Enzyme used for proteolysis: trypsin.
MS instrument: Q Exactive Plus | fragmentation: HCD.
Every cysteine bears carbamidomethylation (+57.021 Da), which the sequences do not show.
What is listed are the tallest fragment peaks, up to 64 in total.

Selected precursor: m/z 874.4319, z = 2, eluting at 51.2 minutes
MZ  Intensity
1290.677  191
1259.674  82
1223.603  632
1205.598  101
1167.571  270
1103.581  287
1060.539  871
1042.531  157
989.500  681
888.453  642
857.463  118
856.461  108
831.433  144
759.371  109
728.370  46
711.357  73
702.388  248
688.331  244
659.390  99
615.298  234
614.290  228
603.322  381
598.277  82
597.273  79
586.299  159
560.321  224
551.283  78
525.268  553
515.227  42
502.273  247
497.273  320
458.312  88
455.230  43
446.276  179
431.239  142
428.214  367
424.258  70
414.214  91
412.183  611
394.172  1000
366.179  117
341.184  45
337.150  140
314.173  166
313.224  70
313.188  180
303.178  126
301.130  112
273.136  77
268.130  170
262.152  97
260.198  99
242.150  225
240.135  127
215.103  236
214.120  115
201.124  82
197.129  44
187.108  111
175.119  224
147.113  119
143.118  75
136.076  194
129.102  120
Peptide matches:
  (pyro)-QGVSGLYATAEVSAQQR: 99%
PTMs: cyclisation to pyroglutamate on the N-terminus
Molecular formula: C74H118N22O27
Theoretical neutral mass: 1746.8537 Da
Matched intensity: 56%
Residues the ladder does not order: Q1-V3, S4-G5, A10-S13
Annotation: Imm-Y at 136.076, y(1) at 175.119, internal-VS at 187.108, a(3) at 240.135, b(3) at 268.130, y(2) at 303.178, b(4)-H2O at 337.150, b(5)-H2O at 394.172, b(5) at 412.183, y(3)-NH3 at 414.214, y(3) at 431.239, a(6) at 497.273, y(4) at 502.273, b(6) at 525.268, b(7) at 688.331, b(8) at 759.371, y(8) at 888.453, y(9) at 989.500, y(10)-H2O at 1042.531, y(10) at 1060.539, y(11)-H2O at 1205.598, y(11) at 1223.603